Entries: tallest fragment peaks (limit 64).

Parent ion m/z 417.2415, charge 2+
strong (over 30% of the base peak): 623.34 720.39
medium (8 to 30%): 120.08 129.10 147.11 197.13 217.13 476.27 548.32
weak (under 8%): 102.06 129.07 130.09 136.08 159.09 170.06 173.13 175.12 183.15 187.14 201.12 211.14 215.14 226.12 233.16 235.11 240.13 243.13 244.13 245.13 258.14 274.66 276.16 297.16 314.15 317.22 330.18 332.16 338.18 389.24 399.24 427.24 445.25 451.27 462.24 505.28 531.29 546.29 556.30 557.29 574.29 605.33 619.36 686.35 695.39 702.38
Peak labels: imm. E 102.06; imm. F 120.08; y1-H2O 129.10; y1-NH3 130.09; y1 147.11; internal SL-CO 173.13; a2 183.15; internal SL 201.12; b2 211.14; internal LE-CO 215.14; internal PF-CO 217.13; internal FS 235.11; internal LE 243.13; internal PF 245.13; y2-H2O 258.14; y2 276.16; internal PFS-H2O 314.15; internal PFS 332.16; y3 389.24; b4-H2O 427.24; b4 445.25; y4 476.27; internal PFSLE 574.29; y5-H2O 605.33; y5 623.34; y6-H2O 702.38; y6 720.39
Matches:
1. LPFSLEK (very high, 99%)
Modifications: none
Elemental formula: C40H64N8O11
Calculated mass: 832.4695 Da
Precursor mass error: -1.2 ppm
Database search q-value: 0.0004
Protein: Aminopeptidase, putative (Tb10.61.1870, Q387N9)
Protein positions: 372-378
Observed mass: 832.468 Da

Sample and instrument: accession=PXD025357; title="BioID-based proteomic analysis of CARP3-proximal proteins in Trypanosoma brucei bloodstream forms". The sample comes from Trypanosoma brucei. Sample details: material: cells; time: bloodstream form. Digest: trypsin. Measurements were performed with Q Exactive as the instrument. The peak lists were processed by MaxQuant, which moves fragments of known charge to their 1+ m/z.